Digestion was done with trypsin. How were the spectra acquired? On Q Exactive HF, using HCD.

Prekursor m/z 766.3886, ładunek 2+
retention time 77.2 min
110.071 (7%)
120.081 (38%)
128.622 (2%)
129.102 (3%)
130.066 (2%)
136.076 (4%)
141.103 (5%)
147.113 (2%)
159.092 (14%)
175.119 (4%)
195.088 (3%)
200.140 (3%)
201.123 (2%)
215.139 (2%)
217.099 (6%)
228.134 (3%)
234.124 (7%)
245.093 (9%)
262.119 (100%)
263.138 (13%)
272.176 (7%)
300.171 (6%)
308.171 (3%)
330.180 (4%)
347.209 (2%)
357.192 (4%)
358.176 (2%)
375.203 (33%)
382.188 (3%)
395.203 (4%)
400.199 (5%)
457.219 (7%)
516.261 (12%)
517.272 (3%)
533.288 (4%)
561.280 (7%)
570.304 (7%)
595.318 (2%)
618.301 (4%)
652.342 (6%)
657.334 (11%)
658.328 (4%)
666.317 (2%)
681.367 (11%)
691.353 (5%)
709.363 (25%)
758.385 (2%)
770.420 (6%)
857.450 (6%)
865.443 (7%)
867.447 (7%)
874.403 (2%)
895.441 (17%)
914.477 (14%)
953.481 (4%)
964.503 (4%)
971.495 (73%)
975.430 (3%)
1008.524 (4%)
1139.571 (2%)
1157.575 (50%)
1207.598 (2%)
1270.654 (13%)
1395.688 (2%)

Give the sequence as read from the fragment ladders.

In neutral form, the 2+ precursor at m/z 766.3886 has a mass of 1530.763 Da.

y series, C-terminal residue first, counted from water plus a proton (19.018):
y2 263.138: +244.120 = a gap that fits F + P, or L/I + M (order open)
y3 400.199: +137.061 = H
y4 457.219: +57.020 = G
y5 570.304: +113.085 = L/I
y6 657.334: +87.030 = S
y7 770.420: +113.086 = L/I
y8 857.450: +87.030 = S
y9 914.477: +57.027 = G
y10 971.495: +57.018 = G
y11 1157.575: +186.080 = W
y12 1270.654: +113.079 = L/I
The last y ion falls 261.12 short of MH+, which corresponds to a gap that fits F + N (order open)

b ladder (N-terminus first), start = proton (1.007):
b2 262.119: +261.112 = a gap that fits F + N (order open)
b3 375.203: +113.084 = L/I
b4 561.280: +186.077 = W
b5 618.301: +57.021 = G

What the steps support is <gap 261.112>LWGGSLSLGH<gap 244.120>; they leave the rest open. L is written for L/I.

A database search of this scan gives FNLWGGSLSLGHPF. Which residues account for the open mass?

The gap of 261.112 is FN, calculated 261.111.
The gap of 244.120 is PF, calculated 244.121.
Whole peptide: calculated 1530.762 Da, measured 1530.763.

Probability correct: 99%
Fragment annotation: imm H at 110.071, imm F at 120.081, imm W at 159.092, internal-GH at 195.088, internal-NL-CO at 200.140, internal-SL at 201.123, internal-NL at 228.134, a2 at 234.124, b2-NH3 at 245.093, b2 at 262.119, y2 at 263.138, internal-LW-CO at 272.176, internal-LW at 300.171, internal-LGH at 308.171, a3 at 347.209, b3-H2O at 357.192, b3-NH3 at 358.176, b3 at 375.203, y3-H2O at 382.188, internal-SLGH at 395.203, y3 at 400.199, y4 at 457.219, a4 at 533.288, b4 at 561.280, y5 at 570.304, b5 at 618.301, y6 at 657.334, y7 at 770.420, y8 at 857.450, y9 at 914.477, y10-H2O at 953.481, y10 at 971.495, y11-H2O at 1139.571, y11 at 1157.575, y12 at 1270.654